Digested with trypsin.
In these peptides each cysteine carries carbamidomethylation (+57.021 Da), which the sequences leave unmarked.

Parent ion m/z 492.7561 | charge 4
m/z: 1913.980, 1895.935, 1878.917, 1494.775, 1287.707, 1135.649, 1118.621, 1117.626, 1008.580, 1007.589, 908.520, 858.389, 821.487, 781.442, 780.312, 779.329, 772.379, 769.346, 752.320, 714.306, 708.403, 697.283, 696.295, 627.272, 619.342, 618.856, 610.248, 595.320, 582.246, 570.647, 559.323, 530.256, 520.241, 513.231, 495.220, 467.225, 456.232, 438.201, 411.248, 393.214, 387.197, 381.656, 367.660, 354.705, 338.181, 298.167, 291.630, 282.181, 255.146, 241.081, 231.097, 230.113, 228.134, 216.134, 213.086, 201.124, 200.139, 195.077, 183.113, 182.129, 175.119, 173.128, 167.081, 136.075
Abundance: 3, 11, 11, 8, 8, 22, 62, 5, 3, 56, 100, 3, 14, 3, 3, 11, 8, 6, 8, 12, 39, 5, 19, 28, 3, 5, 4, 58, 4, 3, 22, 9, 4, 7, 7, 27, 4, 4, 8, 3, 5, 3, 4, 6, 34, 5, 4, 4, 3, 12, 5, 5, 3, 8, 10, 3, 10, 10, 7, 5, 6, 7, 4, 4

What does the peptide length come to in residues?
17 amino acid residues.

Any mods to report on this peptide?
None to report.

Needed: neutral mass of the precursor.
By the relation M = (m/z − 1.00728) × 4, M is 1966.995 Da.

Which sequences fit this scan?
EESKGNSTQVSLIKEYR
Estimated confidence: very high

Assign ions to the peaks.
immonium Y at 136.075, internal SL-CO at 173.128, y1 at 175.119, internal SL-H2O at 183.113, internal QV-CO at 200.139, internal SL at 201.124, internal SK at 216.134, internal QV at 228.134, internal TQ at 230.113, a2 at 231.097, b2-H2O at 241.081, y4(2+) at 298.167, y2 at 338.181, y5(2+) at 354.705, internal SKGN at 387.197, y6(2+) at 411.248, y3 at 467.225, b5-H2O at 513.231, y9-H2O(2+) at 559.323, y15(3+) at 570.647, y4 at 595.320, y10(2+) at 618.856, b6-H2O at 627.272, y5 at 708.403, b7-H2O at 714.306, y6 at 821.487, y7 at 908.520, y8 at 1007.589, y9-H2O at 1117.626, y9-NH3 at 1118.621, y9 at 1135.649

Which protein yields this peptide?
14-3-3 domain-containing protein (SMACR_00625, A0A8S8ZRF9), residues 69 to 85.

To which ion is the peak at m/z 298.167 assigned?
At m/z 298.167: y4(2+), corresponding to the last 4 residues (KEYR), charge 2+.